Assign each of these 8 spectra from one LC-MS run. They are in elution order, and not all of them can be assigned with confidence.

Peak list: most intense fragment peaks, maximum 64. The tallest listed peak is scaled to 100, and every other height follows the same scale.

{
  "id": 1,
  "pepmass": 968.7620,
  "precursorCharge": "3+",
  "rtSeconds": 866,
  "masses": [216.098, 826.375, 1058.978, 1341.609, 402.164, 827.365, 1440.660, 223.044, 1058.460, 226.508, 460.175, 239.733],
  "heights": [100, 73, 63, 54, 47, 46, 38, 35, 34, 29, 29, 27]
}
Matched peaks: 826.38 = y7, 1341.61 = y12, 1440.66 = y13 +V, 1058.46 = y20++, 216.10 = b2 +NT, 402.16 = b4 +GE
Top hit: NTGEVSSNPSDSTTSVGESNKPEHNDSK (low, 60%)

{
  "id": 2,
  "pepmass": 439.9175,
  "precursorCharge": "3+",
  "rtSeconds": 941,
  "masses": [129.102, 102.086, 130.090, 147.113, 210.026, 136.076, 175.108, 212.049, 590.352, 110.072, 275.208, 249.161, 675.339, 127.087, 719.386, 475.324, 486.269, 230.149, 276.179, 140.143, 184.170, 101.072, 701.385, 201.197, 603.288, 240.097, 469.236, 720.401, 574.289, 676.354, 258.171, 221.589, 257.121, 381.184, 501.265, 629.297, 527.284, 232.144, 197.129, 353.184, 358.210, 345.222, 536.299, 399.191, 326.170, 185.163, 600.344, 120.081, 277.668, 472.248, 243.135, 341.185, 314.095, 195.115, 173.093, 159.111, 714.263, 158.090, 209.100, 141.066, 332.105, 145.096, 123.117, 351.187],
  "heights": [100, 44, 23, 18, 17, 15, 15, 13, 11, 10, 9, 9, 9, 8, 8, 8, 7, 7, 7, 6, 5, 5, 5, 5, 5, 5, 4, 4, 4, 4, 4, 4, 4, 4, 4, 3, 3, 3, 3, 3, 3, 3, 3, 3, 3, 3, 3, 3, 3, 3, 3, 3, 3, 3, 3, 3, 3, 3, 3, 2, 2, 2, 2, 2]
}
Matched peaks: 147.11 = y1 +K, 275.21 = y2 +K, 475.32 = y4 +SL, 590.35 = y5 +D, 719.39 = y6 +E, 230.15 = b2 +TK, 358.21 = b3 +Q, 486.27 = b4 +Q, 129.10 = y1-H2O, 701.39 = y6-H2O, 600.34 = y10-NH3++, 341.19 = b3-NH3, 469.24 = b4-NH3, 101.07 = Q immonium
Top hit: TKQQLEDSLKK (high, 99%)
PTMs: none; Formula: C56H100N16O20; Calculated monoisotopic mass: 1316.7300 Da; Intensity explained: 39%; Protein's organism: Streptococcus pneumoniae

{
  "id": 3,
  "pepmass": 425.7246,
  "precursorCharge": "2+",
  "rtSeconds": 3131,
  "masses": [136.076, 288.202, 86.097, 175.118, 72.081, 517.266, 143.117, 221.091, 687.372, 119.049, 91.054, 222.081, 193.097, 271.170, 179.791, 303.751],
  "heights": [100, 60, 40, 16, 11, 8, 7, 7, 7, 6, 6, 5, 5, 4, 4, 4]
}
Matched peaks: 175.12 = y1 +R, 288.20 = y2 +I, 517.27 = y4 +ND, 687.37 = y6 +GI, 221.09 = b2 +YG, 193.10 = a2, 86.10 = L/I immonium, 136.08 = Y immonium
Top hit: YGINDIR (high, 99%)
PTMs: none; Formula: C37H59N11O12; Calculated monoisotopic mass: 849.4345 Da; Intensity explained: 84%; Protein's organism: Streptococcus pneumoniae

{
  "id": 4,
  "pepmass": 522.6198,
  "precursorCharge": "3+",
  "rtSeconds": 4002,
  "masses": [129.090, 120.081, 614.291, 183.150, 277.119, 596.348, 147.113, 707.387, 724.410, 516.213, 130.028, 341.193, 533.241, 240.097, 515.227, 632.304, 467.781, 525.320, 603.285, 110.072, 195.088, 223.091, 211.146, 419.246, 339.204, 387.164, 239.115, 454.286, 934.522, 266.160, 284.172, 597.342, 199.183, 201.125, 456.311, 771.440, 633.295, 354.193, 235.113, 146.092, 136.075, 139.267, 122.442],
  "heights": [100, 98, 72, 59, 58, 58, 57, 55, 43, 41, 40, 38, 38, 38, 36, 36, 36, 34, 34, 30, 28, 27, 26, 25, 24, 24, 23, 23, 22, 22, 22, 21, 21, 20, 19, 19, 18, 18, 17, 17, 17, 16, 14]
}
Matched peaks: 147.11 = y1 +K, 284.17 = y2 +H, 341.19 = y3 +G, 454.29 = y4 +I, 525.32 = y5 +A, 596.35 = y6 +A, 724.41 = y7 +Q, 419.25 = y8++ +I, 467.78 = y9++ +P, 533.24 = b4, 632.30 = b5 +V, 266.16 = y2-H2O, 707.39 = y7-NH3, 354.19 = y7-NH3++, 239.12 = b2-H2O, 240.10 = b2-NH3, 387.16 = b3-NH3, 515.23 = b4-H2O, 516.21 = b4-NH3, 614.29 = b5-H2O, 183.15 = internal PI-CO, 195.09 = internal GH, 211.15 = internal PI, 277.12 = internal FE, 339.20 = internal PIQ, 110.07 = H immonium, 120.08 = F immonium
Top hit: QQFEVPIQAAIGHK (high, 99%)
PTMs: none; Formula: C71H112N20O20; Calculated monoisotopic mass: 1564.8362 Da; Intensity explained: 72%; Protein's organism: Streptococcus pneumoniae

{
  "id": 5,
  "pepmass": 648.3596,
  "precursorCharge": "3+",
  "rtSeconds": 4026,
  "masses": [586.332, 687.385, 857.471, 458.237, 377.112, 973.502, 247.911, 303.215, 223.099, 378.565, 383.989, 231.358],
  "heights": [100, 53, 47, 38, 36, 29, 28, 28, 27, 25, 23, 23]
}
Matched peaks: 303.22 = y2 +RK, 586.33 = y5 +PAD, 687.39 = y6 +T, 857.47 = y8 +GI, 973.50 = b8, 377.11 = internal M(ox)ND
Top hit: KIELLM(ox)NDLGITPADRK (fairly high, 90%)
PTMs: oxidation on M6; Formula: C84H147N23O27S; Calculated monoisotopic mass: 1942.0557 Da; Intensity explained: 64%; Protein's organism: Streptococcus pneumoniae

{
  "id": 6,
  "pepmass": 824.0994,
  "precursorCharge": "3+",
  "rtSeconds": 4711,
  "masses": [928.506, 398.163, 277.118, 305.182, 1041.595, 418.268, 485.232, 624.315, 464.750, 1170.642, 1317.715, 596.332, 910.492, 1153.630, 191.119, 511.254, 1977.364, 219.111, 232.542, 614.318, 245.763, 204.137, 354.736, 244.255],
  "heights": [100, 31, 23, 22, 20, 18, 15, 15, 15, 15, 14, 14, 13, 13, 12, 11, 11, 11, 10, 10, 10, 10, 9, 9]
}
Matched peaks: 204.14 = y2 +GK, 305.18 = y3 +T, 418.27 = y4 +I, 928.51 = y9, 464.75 = y9++, 1041.60 = y10 +L, 1170.64 = y11 +E, 1317.72 = y12 +F, 485.23 = b10++, 910.49 = y9-H2O, 1153.63 = y11-NH3, 191.12 = internal AF-CO, 219.11 = internal AF, 277.12 = internal FE, 511.25 = internal PNGEI
Top hit: QKAEETGGPALAFELPNGEIITGK (fairly high, 90%)
PTMs: none; Formula: C109H176N28O37; Calculated monoisotopic mass: 2469.2751 Da; Intensity explained: 72%; Protein's organism: Streptococcus pneumoniae

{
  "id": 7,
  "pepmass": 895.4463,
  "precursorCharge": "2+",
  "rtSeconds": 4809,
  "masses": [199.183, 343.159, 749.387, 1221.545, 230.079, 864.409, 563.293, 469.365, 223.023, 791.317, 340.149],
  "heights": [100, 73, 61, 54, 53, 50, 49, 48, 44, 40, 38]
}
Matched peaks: 563.29 = y5, 749.39 = y6 +W, 864.41 = y7 +D, 1221.55 = y10 +DEL, 199.18 = a2, 230.08 = internal ND, 343.16 = internal LND
Top hit: LLNDLDELDWSESIK (fairly high, 90%)
PTMs: none; Formula: C79H124N18O29; Calculated monoisotopic mass: 1788.8782 Da; Intensity explained: 72%; Protein's organism: Streptococcus pneumoniae

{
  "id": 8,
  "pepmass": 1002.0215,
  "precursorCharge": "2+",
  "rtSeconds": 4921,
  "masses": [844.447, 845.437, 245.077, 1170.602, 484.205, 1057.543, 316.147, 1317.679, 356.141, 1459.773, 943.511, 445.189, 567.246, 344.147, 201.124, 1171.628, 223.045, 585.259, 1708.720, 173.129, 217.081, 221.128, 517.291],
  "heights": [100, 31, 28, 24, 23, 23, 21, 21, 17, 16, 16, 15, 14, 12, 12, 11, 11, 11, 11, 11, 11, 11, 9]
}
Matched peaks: 844.45 = y7, 943.51 = y8 +V, 1057.54 = y9 +N, 1317.68 = y11 +FL, 1459.77 = y13 +AA, 201.12 = b2 +SI, 316.15 = b3 +D, 445.19 = b4 +E, 173.13 = a2, 217.08 = internal DE-CO, 245.08 = internal DE, 356.14 = internal PEE
Top hit: SIDEVAAFLNVPEEQTIK (fairly high, 90%)
PTMs: none; Formula: C89H143N21O31; Calculated monoisotopic mass: 2002.0259 Da; Intensity explained: 63%; Protein's organism: Streptococcus pneumoniae

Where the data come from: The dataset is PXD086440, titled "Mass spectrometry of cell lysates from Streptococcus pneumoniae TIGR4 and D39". Organisms in this study: Streptococcus pneumoniae TIGR4 and Streptococcus pneumoniae D39. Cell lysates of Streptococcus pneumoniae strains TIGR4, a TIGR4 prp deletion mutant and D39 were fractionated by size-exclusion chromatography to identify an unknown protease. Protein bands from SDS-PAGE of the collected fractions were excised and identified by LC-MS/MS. Sample details: strain: TIGR4; genotype: wild type; material: cell lysate; extract: size-exclusion fractions 4-5, >10 kDa, SDS-PAGE band. Protease used: trypsin. Instrument: Q Exactive HF.